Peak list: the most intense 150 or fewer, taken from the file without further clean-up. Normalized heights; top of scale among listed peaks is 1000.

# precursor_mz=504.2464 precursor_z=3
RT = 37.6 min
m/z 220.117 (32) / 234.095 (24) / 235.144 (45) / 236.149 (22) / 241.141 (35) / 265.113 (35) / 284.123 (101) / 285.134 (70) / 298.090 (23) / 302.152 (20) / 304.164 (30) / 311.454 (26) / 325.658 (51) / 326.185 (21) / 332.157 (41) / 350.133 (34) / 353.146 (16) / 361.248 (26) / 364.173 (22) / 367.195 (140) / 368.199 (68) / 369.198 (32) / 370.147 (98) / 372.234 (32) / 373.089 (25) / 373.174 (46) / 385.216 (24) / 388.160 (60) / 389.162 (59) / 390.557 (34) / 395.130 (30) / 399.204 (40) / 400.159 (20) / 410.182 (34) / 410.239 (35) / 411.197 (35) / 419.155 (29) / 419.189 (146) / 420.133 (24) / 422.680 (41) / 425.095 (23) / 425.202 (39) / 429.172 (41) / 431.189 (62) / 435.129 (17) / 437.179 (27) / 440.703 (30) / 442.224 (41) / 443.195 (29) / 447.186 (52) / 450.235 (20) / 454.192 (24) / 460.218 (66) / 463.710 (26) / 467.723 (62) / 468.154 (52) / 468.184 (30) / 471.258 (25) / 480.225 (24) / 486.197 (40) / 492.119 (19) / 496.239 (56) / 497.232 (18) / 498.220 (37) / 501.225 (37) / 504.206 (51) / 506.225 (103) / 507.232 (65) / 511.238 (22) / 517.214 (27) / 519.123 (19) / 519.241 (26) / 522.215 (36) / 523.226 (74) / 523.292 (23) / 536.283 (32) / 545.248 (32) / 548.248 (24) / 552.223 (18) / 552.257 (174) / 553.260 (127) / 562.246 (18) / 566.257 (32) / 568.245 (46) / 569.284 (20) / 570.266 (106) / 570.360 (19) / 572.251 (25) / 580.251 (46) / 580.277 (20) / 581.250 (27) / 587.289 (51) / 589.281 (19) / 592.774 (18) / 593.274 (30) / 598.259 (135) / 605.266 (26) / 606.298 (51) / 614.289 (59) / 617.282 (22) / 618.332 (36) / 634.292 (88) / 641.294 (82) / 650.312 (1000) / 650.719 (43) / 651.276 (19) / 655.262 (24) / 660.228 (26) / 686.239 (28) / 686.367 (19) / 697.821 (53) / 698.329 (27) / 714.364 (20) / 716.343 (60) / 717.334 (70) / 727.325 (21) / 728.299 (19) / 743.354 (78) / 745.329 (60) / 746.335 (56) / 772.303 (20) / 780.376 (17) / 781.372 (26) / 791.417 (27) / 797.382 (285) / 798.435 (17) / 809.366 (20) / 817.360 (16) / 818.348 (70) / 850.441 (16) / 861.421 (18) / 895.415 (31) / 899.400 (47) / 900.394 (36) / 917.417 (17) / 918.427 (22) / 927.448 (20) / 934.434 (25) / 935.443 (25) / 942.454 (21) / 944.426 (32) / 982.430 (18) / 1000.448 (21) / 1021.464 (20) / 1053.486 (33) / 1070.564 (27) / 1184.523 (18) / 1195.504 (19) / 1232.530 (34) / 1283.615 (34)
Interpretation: VQVYSHFPGEYGK
Estimated probability: 99%
Mods: none
Mass error: -5.2 ppm
Matched intensity: 35%
Bonds covered: 8 of 12
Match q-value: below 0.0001
Fragment ions: 284.123 is internal PGE, 302.152 is internal FPG, 325.658 is y6²⁺, 350.133 is internal GEY, 367.195 is y3, 368.199 is y3+i, 369.198 is y3+2i, 370.147 is internal YSH-H2O, 388.160 is internal YSH, 431.189 is internal FPGE, 447.186 is internal PGEY, 467.723 is y8²⁺, 496.239 is y4, 504.206 is internal PGEYG, 511.238 is y9²⁺, 592.774 is y10²⁺, 650.312 is y6, 697.821 is y12-NH3²⁺, 698.329 is y12-NH3²⁺+i, 714.364 is b6, 797.382 is y7, 861.421 is b7, 917.417 is y8-NH3, 934.434 is y8, 935.443 is y8+i, 1021.464 is y9, 1184.523 is y10, 1283.615 is y11

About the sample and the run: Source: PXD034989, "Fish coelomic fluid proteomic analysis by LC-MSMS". Protease: trypsin. Analysis was carried out on timsTOF Pro.